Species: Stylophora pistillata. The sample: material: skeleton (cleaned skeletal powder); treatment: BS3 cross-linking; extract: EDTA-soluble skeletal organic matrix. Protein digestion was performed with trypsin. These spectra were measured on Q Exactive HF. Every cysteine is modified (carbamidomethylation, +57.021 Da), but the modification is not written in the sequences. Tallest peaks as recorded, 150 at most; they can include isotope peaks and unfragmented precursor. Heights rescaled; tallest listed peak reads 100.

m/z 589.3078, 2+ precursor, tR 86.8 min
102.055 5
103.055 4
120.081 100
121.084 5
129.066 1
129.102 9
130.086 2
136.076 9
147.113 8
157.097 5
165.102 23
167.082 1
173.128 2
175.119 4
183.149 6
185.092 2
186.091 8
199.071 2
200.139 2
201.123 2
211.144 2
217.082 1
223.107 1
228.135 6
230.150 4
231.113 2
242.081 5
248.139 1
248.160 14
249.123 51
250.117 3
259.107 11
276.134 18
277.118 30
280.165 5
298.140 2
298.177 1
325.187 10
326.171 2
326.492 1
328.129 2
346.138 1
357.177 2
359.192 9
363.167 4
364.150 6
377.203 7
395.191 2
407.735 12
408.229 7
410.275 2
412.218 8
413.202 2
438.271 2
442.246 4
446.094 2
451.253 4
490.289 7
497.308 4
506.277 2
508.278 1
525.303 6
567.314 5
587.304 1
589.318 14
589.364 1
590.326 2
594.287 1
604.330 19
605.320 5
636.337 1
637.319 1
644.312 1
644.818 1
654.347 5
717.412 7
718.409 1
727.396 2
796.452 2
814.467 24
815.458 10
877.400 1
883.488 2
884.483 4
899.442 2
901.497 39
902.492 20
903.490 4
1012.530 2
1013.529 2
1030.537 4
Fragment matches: 147.113 is y1, 248.160 is y2, 377.203 is y3, 490.289 is y4, 604.330 is y5, 717.412 is y6, 814.467 is y7, 407.735 is y7++, 901.497 is y8, 451.253 is y8++, 1030.537 is y9, 277.118 is b2, 364.150 is b3, 129.102 is y1-H2O, 130.086 is y1-NH3, 230.150 is y2-H2O, 359.192 is y3-H2O, 587.304 is y5-NH3, 796.452 is y7-H2O, 883.488 is y8-H2O, 442.246 is y8-H2O++, 1012.530 is y9-H2O, 259.107 is b2-H2O, 346.138 is b3-H2O, 249.123 is a2, 157.097 is internal SP-CO, 167.082 is internal SP-H2O, 183.149 is internal PI-CO, 185.092 is internal SP, 199.071 is internal Q(+0.98)S-H2O, 200.139 is internal IN-CO, 211.144 is internal PI, 217.082 is internal Q(+0.98)S, 228.135 is internal IN, 280.165 is internal SPI-H2O, 298.177 is internal SPI, 325.187 is internal PIN, 357.177 is internal NIE, 412.218 is internal SPIN, 438.271 is internal PINI, 567.314 is internal PINIE, 102.055 is immonium E, 120.081 is immonium F, 121.084 is immonium F iso1, 718.409 is y6 iso1, 1013.529 is y9-H2O iso1
Putative peptide: FQ(+0.98)SPINIETK
Reliability: 99%
Modifications: deamidation on Q2
Monoisotopic mass: 1176.6027 Da
Matched intensity: 69%
From protein: carbonic anhydrase (CA2, C0IX24)
Species: Stylophora pistillata
Precursor neutral mass: 1176.601 Da
Order taken from the database: none